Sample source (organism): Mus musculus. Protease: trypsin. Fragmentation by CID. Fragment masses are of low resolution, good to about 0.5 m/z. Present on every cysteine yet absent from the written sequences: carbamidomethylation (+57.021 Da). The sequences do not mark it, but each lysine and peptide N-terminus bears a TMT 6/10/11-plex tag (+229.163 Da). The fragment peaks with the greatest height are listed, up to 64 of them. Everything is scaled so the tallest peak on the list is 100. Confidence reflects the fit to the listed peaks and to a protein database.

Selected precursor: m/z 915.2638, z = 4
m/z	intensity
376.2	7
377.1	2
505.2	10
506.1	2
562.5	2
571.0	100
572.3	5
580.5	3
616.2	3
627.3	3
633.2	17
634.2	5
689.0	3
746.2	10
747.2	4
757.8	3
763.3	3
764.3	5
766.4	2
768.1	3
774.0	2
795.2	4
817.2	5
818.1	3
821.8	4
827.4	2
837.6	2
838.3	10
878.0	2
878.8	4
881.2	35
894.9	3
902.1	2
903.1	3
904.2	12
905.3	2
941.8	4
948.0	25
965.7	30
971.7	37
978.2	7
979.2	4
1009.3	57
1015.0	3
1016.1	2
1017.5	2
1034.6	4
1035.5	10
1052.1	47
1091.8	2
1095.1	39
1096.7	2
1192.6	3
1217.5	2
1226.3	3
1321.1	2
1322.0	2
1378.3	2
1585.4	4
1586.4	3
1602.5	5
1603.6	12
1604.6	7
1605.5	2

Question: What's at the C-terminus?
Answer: The residue is lysine (K).

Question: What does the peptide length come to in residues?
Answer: It has 27 residues.

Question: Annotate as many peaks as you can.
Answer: 1009.3 b(24)+++ | 1052.1 b(25)+++ | 1095.1 b(26)+++ | 971.7 b(23)+++ | 881.2 b(20)+++ | 965.7 b(23)-H2O+++ or b(23)-NH3+++ | 948.0 b(22)+++ | 633.2 y(3) | 904.2 y(6) | 505.2 y(2) | 838.3 b(19)+++ | 746.2 y(4) | 376.2 y(1) | 817.2 y(5) | 634.2 y(3) isotope | 747.2 y(4) isotope | 763.3 b(10)++ | 616.2 y(3)-NH3 | 818.1 y(5) isotope | 905.3 y(6) isotope | 506.1 y(2) isotope | 377.1 y(1) isotope | 1321.1 b(20)++

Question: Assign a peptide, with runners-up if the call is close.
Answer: RLESSKPPGDVDMSLSLLQEISALQEK
Match confidence: secure

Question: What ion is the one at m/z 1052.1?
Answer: m/z 1052.1, ion b(25)+++, the first 25 residues (RLESSKPPGDVDMSLSLLQEISALQ), charge 3+.